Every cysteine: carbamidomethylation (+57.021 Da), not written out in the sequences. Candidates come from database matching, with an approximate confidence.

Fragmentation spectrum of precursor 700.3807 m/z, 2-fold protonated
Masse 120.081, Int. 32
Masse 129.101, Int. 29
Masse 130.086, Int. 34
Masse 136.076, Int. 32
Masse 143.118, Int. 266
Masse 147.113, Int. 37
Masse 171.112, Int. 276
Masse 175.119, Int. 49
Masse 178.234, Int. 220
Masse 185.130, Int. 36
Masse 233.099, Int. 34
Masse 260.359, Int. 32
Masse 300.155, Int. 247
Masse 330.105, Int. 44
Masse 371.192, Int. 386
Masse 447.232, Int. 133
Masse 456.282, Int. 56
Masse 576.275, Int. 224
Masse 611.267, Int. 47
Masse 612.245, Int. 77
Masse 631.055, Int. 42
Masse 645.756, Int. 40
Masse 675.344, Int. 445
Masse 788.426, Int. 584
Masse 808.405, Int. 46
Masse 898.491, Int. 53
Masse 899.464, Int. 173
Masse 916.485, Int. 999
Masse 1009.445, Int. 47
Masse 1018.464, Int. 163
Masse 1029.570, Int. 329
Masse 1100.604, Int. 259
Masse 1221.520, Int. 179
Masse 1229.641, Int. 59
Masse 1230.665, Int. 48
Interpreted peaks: 175.119 y1 +R, 447.232 y4 +SGQ, 576.275 y5 +E, 675.344 y6 +V, 788.426 y7 +I, 916.485 y8 +Q, 1029.570 y9 +I, 1100.604 y10 +A, 1229.641 y11 +E, 171.112 b2 +GI, 300.155 b3 +E, 371.192 b4 +A, 899.464 y8-NH3, 143.118 a2, 185.130 internal AI
Sequence: GIEAIQIVESGQR, 99%
Calculated monoisotopic mass: 1398.7467 Da; Precursor mass error: +0.1 ppm; Matched intensity: 78%; Bonds covered: 9 of 12; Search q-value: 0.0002; Protein's organism: Trichoplusia ni; Measured neutral mass: 1398.747 Da; Order taken from the database: G1-I2, S10-Q12

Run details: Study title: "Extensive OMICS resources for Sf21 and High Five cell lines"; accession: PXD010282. Organisms in this study: Spodoptera frugiperda and Trichoplusia ni. Sample details: strain: High Five; material: cells; extract: tryptic peptides, high pH reversed-phase prefractionated; method: MaxQuant Andromeda peak list, HCD FTMS. Peptides were produced with trypsin as the protease. Processing: isotope clusters collapsed and converted to charge 1; other peaks left as measured.